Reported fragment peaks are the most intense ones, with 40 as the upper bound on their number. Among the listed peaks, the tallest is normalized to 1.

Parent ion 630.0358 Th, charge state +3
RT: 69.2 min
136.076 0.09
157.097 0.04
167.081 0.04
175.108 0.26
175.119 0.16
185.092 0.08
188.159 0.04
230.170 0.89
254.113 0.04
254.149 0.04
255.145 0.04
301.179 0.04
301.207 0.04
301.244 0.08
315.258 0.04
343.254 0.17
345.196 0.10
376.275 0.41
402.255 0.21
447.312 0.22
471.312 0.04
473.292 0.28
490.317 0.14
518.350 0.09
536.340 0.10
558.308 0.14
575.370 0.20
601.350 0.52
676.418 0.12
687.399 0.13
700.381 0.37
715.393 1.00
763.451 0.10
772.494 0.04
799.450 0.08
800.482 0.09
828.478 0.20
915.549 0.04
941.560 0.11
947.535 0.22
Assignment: (+229.16)-TAAQNIIPSSTGAAK(+229.16) [0.99]
Precursor mass error: +1.3 ppm
Share of listed intensity explained: 70%
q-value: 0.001
Order not shown by the fragments: T1-A2, P8-S9
Ion assignments:
136.076 0.09 ?
157.097 0.04 internal PS-CO
167.081 0.04 internal PS-H2O
175.108 0.26 ?
175.119 0.16 ?
185.092 0.08 internal PS
188.159 0.04 ?
230.170 0.89 tag ion
254.113 0.04 ?
254.149 0.04 ?
255.145 0.04 ?
301.179 0.04 ?
301.207 0.04 ?
301.244 0.08 ?
315.258 0.04 ?
343.254 0.17 ?
345.196 0.10 ?
376.275 0.41 y1
402.255 0.21 b2
447.312 0.22 y2
471.312 0.04 ?
473.292 0.28 b3
490.317 0.14 ?
518.350 0.09 y3
536.340 0.10 ?
558.308 0.14 ?
575.370 0.20 y4
601.350 0.52 b4
676.418 0.12 y5
687.399 0.13 a5
700.381 0.37 ?
715.393 1.00 b5
763.451 0.10 y6
772.494 0.04 ?
799.450 0.08 ?
800.482 0.09 a6
828.478 0.20 b6
915.549 0.04 ?
941.560 0.11 b7
947.535 0.22 y8

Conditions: Protease: trypsin. MS instrument: Q Exactive | fragmentation: HCD.